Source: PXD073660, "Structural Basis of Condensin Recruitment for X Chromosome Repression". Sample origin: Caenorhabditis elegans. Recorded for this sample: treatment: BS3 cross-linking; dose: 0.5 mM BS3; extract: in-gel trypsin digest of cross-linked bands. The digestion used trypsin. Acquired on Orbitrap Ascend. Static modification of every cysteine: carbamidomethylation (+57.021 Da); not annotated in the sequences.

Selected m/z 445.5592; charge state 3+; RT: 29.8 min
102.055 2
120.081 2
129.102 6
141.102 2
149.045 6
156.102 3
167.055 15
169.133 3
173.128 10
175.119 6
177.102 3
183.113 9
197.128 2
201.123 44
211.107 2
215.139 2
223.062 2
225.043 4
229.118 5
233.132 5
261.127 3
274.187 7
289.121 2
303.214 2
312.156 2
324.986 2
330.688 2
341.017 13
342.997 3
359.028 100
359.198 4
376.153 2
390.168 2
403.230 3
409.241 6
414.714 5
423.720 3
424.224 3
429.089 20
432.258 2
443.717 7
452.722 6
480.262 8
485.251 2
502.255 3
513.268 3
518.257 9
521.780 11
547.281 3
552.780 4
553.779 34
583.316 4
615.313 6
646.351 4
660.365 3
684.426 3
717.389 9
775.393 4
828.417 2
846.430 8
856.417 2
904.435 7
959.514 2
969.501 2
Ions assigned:
175.12: y1 +R
274.19: y2 +V
403.23: y3 +E
518.26: y4 +D
646.35: y5 +K
717.39: y6 +A
359.20: y6++
846.43: y7 +E
423.72: y7++
959.51: y8 +L
480.26: y8++
553.78: y9++ +M[Oxidation]
229.12: b2 +DI
376.15: b3 +M[Oxidation]
828.42: y7-H2O
414.71: y7-H2O++
521.78: y9-CH4SO++
211.11: b2-H2O
312.16: b3-CH4SO
201.12: a2
424.22: parent-CH4SO+++
390.17: M[Oxidation]LE internal
102.06: imm. E
Match: DIM[Oxidation]LEAKDEVR
Estimated probability: 99%
Other possibilities: none found
Mods: oxidation on M3
Monoisotopic mass: 1333.6548 Da
Explained intensity: 39%
Cleavages seen: 9 of 10
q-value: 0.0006
Further peaks fit a co-eluting peptide: EVTVEDLDEKR [z=3] - y2 303.21, y3 432.26, y4 547.28, y5 660.37, y6 775.39, y7 904.44